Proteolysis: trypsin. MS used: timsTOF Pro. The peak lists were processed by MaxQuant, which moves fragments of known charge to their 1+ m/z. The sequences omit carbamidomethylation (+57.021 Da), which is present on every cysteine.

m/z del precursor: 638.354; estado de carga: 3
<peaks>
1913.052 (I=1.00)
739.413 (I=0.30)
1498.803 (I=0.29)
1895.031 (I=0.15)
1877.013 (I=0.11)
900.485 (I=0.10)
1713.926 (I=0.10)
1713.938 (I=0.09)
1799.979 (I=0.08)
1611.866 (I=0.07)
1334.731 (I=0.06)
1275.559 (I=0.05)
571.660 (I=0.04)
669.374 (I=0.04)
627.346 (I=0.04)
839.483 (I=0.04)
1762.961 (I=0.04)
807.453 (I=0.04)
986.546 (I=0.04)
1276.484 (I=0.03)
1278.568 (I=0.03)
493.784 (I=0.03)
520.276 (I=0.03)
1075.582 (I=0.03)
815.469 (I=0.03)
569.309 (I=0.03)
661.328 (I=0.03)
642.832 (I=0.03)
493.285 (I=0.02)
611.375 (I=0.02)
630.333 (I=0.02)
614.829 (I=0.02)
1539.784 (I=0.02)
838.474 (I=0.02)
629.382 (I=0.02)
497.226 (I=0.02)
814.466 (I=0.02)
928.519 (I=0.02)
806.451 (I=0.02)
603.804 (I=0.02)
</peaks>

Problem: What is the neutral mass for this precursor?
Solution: M = (m/z − 1.00728) × 3 = 1912.040 Da.

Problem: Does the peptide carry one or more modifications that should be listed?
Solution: Yes, as follows: hydroxyisobutyrylation on K5.

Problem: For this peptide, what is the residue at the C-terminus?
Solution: Lysine (K).

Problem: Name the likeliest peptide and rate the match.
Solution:
1) LSTIK[hydroxyisobutyryl]NANFVAVLDHGK - high

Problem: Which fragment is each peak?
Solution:
1913.052 → prec+
739.413 → y7+
1498.803 → y13+
900.485 → y16++
1799.979 → y16+
1611.866 → y14+
1075.582 → b9+
569.309 → y5+
642.832 → y12++
493.285 → y9++
611.375 → b5-H2O+
614.829 → b11-NH3++
838.474 → y8+
629.382 → b5+
814.466 → b7+
928.519 → b8+
806.451 → y14++

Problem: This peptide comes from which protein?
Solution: ATP-binding cassette sub-family B member 10, mitochondrial (Abcb10, Q9JI39), residues 657 to 673.

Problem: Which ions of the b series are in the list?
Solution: b5, b7, b8 and b9.